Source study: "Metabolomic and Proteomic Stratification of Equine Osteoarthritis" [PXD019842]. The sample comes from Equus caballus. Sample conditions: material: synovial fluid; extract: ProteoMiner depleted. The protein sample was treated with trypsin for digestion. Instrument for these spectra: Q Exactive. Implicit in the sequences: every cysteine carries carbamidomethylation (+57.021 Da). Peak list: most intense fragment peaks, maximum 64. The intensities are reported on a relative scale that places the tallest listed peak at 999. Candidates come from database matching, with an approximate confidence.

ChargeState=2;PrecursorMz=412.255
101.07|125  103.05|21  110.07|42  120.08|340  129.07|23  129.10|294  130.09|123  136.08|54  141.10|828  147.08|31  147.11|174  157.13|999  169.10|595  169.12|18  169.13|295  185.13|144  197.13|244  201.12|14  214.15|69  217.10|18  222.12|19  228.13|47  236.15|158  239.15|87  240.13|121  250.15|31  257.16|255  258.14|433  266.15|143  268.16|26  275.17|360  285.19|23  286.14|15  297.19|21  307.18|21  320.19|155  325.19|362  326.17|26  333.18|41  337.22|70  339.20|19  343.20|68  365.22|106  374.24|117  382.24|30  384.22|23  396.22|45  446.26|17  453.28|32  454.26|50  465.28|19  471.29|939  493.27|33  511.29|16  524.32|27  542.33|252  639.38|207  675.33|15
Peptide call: ALPAPVQK (99%)
Chemical formula: C38H66N10O10
Monoisotopic mass: 822.4963 Da
Explained intensity: 85%
Cleavages seen: 6 of 7
Precursor neutral mass: 822.495 Da
Peptide ends: one end was not made by the enzyme
Peak assignments: 147.11 is y(1)+, 275.17 is y(2)+, 374.24 is y(3)+, 471.29 is y(4)+, 236.15 is y(4)++, 542.33 is y(5)+, 639.38 is y(6)+, 320.19 is y(6)++, 185.13 is b(2)+, 129.10 is y(1)-H2O+, 130.09 is y(1)-NH3+, 257.16 is y(2)-H2O+, 258.14 is y(2)-NH3+, 453.28 is y(4)-H2O+, 454.26 is y(4)-NH3+, 157.13 is a(2)+, 141.10 is PA-CO internal, 169.10 is PA internal, 169.13 is PV-CO internal, 197.13 is PV internal, 228.13 is VQ internal, 266.15 is PAP internal, 268.16 is APV internal, 325.19 is PVQ internal, 365.22 is PAPV internal, 396.22 is APVQ internal, 493.27 is PAPVQ internal, 101.07 is Q immonium